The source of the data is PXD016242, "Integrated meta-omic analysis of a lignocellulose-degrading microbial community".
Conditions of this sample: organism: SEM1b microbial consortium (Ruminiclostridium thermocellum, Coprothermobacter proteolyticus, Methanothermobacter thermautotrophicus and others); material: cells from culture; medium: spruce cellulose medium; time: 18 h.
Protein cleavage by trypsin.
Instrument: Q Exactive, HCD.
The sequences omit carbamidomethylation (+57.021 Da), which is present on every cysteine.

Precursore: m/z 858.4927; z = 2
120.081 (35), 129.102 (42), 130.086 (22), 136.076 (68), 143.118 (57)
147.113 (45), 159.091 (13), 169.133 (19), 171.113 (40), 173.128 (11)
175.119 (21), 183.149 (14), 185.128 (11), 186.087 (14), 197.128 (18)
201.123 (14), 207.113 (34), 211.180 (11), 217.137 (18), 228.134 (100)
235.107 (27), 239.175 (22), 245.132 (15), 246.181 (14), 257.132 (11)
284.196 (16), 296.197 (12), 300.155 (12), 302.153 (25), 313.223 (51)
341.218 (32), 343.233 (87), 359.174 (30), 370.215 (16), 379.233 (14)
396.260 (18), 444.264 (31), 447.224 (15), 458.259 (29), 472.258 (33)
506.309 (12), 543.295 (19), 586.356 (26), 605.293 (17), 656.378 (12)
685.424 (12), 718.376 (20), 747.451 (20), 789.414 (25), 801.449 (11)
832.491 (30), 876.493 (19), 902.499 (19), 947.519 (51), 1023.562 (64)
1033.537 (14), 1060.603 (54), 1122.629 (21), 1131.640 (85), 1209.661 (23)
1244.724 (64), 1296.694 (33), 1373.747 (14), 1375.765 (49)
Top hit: GIGLMLAIDFVKDPVK
Match probability: 99%
Alternative assignments: -
Modified residues: none | Monoisotopic mass: 1714.9692 Da | Intensity explained: 64% | Cleavages seen: 14 of 15 | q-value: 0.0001 | Protein match: 4-aminobutyrate aminotransferase (COPRO5265_1072, B5Y9D6) | Protein's organism: Coprothermobacter proteolyticus | Observed mass: 1714.971 Da | Order taken from the database: G1-I2
Peak assignments: b3 at 228.134, y3 at 343.233, y10 at 1131.640, y11 at 1244.724, a2 at 143.118, y9 at 1060.603, y8 at 947.519, a4 at 313.223, y12 at 1375.765, y1 at 147.113, y1-H2O at 129.102, b2 at 171.113, imm F at 120.081, b5 at 472.258, b4 at 341.218, a5 at 444.264, y7 at 832.491, y4 at 458.259, y5 at 586.356, int(GLM) at 302.153, y1-NH3 at 130.086, int(PV-CO) at 169.133, int(LM-CO) at 217.137, int(PV) at 197.128, int(IGL) at 284.196, int(AIDF) at 447.224, int(LM) at 245.132, y2 at 246.181, b13 at 1373.747, b7 at 656.378, int(AID) at 300.155, y6 at 685.424, int(LA) at 185.128